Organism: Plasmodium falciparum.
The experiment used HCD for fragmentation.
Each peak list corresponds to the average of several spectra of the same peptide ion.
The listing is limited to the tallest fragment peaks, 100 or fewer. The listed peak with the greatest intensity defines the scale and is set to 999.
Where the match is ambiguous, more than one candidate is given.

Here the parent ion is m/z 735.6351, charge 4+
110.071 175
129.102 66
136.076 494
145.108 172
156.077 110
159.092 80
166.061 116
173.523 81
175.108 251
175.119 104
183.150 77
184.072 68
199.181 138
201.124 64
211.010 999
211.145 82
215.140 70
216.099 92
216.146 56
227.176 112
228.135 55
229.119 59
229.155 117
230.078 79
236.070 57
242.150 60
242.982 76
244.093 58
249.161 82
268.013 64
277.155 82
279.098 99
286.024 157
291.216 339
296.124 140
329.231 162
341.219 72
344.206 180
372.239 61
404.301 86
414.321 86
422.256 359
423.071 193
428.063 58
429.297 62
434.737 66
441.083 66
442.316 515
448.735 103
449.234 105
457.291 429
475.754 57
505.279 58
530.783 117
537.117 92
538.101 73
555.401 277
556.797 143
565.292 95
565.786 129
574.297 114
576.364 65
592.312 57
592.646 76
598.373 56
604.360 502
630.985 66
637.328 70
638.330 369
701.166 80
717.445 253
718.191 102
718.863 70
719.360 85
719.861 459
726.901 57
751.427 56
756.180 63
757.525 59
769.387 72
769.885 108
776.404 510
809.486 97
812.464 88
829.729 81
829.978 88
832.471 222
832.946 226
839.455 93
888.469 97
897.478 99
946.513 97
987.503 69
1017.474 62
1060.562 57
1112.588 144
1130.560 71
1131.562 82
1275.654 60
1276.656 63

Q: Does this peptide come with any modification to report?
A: Affirmative: an iTRAQ 4-plex tag on the N-terminus, an iTRAQ 4-plex tag on K18 and an iTRAQ 4-plex tag on K21.

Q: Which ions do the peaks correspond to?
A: y1 at 291.216, y2 at 422.256, y4 at 809.486, y7 at 1112.588, y7^2+ at 556.797, y8^2+ at 638.330, y9^2+ at 719.861, y10^2+ at 776.404, y11^2+ at 832.946, b1 at 216.146, b2 at 344.206, b3 at 457.291, b4 at 604.360, b5 at 717.445, b6 at 832.471, b7 at 946.513, b8 at 1060.562, b10 at 1275.654, y12-NH3^2+ at 888.469, b9-NH3 at 1130.560, a3 at 429.297, a4 at 576.364, Y immonium at 136.076, cleaved tag at 145.108, b9-NH3 iso1 at 1131.562, b10 iso1 at 1276.656

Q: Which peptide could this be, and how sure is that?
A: [iTRAQ4plex]-AQIFIDNNSQILYYSTDK[iTRAQ4plex]DMK[iTRAQ4plex], probability 99%